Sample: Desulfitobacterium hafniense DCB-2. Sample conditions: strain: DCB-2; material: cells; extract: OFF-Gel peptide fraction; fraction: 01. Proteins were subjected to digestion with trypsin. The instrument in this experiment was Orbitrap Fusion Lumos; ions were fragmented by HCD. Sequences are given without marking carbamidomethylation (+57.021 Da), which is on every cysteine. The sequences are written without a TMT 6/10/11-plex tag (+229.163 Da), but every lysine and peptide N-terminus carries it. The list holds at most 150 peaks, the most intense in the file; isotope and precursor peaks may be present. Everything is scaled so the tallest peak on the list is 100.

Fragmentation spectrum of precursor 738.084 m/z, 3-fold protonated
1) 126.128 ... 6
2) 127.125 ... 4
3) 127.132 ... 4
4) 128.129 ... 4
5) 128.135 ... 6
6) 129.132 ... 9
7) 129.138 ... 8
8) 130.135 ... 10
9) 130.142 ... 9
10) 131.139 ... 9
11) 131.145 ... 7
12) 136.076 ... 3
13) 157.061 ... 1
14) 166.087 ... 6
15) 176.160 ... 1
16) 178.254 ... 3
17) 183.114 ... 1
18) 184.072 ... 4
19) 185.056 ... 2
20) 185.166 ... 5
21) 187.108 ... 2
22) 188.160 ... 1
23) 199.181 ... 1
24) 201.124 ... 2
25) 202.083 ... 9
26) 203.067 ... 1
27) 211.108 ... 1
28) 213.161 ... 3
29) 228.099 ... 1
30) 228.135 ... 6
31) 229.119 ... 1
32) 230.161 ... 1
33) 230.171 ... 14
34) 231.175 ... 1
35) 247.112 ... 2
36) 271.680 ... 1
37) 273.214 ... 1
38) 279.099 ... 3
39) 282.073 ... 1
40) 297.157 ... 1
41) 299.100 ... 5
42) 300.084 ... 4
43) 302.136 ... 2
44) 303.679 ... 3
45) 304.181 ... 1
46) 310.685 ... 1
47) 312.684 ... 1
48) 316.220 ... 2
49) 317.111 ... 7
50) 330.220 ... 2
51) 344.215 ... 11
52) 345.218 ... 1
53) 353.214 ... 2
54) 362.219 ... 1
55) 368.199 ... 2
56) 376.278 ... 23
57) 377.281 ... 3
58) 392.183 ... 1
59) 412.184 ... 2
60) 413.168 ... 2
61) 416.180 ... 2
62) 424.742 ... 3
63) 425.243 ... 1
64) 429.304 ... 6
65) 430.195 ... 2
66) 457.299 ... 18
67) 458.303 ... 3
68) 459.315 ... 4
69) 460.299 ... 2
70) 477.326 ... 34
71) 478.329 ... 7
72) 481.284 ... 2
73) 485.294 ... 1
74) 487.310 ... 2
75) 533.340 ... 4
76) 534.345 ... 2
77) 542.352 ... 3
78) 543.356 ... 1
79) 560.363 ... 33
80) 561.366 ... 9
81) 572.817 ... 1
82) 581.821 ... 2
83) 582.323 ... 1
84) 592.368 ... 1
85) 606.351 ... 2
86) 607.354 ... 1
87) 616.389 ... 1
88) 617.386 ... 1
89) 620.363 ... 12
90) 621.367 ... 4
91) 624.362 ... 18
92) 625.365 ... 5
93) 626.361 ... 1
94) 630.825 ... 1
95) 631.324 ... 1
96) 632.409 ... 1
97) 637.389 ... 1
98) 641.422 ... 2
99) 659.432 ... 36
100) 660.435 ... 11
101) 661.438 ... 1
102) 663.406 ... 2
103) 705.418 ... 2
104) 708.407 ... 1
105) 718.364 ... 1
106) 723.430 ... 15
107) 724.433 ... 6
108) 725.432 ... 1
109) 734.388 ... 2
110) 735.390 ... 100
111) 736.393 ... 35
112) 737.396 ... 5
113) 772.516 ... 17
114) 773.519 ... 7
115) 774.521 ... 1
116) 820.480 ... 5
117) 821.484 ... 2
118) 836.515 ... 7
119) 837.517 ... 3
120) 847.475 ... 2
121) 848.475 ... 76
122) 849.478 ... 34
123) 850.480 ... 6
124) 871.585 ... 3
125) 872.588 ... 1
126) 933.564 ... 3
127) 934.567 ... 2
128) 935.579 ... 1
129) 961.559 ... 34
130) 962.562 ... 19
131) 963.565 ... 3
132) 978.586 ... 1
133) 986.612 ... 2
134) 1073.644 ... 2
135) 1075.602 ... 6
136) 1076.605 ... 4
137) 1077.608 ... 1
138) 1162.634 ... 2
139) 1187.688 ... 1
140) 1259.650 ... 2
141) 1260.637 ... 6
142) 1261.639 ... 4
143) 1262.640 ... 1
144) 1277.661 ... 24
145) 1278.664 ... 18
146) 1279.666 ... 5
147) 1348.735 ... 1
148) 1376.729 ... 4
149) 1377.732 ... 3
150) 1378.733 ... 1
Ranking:
#1 NIYDLLNSDVIVM(+15.99)TK: almost certain, 99%
Modified residues: oxidation on M13
Monoisotopic mass: 2211.2227 Da
Share of listed intensity explained: 92%
Backbone bonds with an ion: 14 of 14
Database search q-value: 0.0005
Protein match: Large ribosomal subunit protein uL4 (rplD, B8G1W7)
Peak assignments: 376.278 y1 +K, 477.326 y2 +T, 624.362 y3 +M(+15.99), 312.684 y3^2, 723.430 y4 +V, 362.219 y4^2, 836.515 y5 +I, 344.215 b1 +N, 457.299 b2 +I, 620.363 b3 +Y, 735.390 b4 +D, 848.475 b5 +L, 961.559 b6 +L, 1075.602 b7 +N, 1162.634 b8 +S, 1277.661 b9 +D, 1376.729 b10 +V, 459.315 y2-H2O, 460.299 y2-NH3, 230.161 y2-H2O^2, 560.363 y3-CH4SO, 606.351 y3-H2O, 303.679 y3-H2O^2, 659.432 y4-CH4SO, 705.418 y4-H2O, 330.220 y4-CH4SO^2, 353.214 y4-H2O^2, 772.516 y5-CH4SO, 871.585 y6-CH4SO, 986.612 y7-CH4SO, 1073.644 y8-CH4SO, 1187.688 y9-CH4SO, 718.364 b4-NH3, 1259.650 b9-H2O, 1260.637 b9-NH3, 316.220 a1, 429.304 a2, 592.368 a3, 820.480 a5, 933.564 a6, 1348.735 a10, 184.072 NS-H2O internal, 185.056 SD-H2O internal, 185.166 VI-CO internal, 201.124 DL-CO internal, 202.083 NS internal, 203.067 SD internal, 213.161 VI internal, 228.135 LN internal, 229.119 DL internal, 247.112 VM(+15.99) internal, 279.099 YD internal, 299.100 NSD-H2O internal, 302.136 SDV internal, 317.111 NSD internal, 392.183 IYD internal, 416.180 NSDV internal, 430.195 LNSD internal, 136.076 immonium Y, 230.171 whole tag, 126.128 reporter ion, 127.125 reporter ion, 127.132 reporter ion, 128.129 reporter ion, 128.135 reporter ion, 129.132 reporter ion, 129.138 reporter ion, 130.135 reporter ion, 130.142 reporter ion, 131.139 reporter ion, 131.145 reporter ion, 231.175 whole tag iso1, 304.181 y3-H2O^2 iso1, 345.218 b1 iso1, 377.281 y1 iso1, 458.303 b2 iso1, 478.329 y2 iso1, 561.366 y3-CH4SO iso1, 607.354 y3-H2O iso1, 621.367 b3 iso1, 625.365 y3 iso1, 660.435 y4-CH4SO iso1, 661.438 y4-CH4SO iso2, 724.433 y4 iso1, 725.432 y4 iso2, 736.393 b4 iso1, 737.396 b4 iso2, 773.519 y5-CH4SO iso1, 774.521 y5-CH4SO iso2, 821.484 a5 iso1, 837.517 y5 iso1, 849.478 b5 iso1, 850.480 b5 iso2, 872.588 y6-CH4SO iso1, 934.567 a6 iso1, 962.562 b6 iso1, 963.565 b6 iso2, 1076.605 b7 iso1, 1077.608 b7 iso2, 1261.639 b9-NH3 iso1, 1262.640 b9-NH3 iso2, 1278.664 b9 iso1, 1279.666 b9 iso2, 1377.732 b10 iso1, 1378.733 b10 iso2